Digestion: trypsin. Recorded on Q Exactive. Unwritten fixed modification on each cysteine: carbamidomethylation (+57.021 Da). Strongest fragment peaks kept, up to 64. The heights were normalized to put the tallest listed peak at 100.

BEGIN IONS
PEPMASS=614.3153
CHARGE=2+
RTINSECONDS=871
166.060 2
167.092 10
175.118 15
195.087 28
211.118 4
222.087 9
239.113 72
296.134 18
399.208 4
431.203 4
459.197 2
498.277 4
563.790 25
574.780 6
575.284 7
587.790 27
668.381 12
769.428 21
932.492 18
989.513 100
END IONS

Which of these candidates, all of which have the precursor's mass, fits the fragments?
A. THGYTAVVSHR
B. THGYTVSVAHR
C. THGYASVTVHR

A

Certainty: 99%
Peak annotations: 175.118 -> y1, 399.208 -> y3, 498.277 -> y4, 668.381 -> y6, 769.428 -> y7, 932.492 -> y8, 989.513 -> y9, 563.790 -> y10^2, 239.113 -> b2, 296.134 -> b3, 459.197 -> b4, 211.118 -> a2, 431.203 -> a4, 167.092 -> int(HG-CO), 195.087 -> int(HG)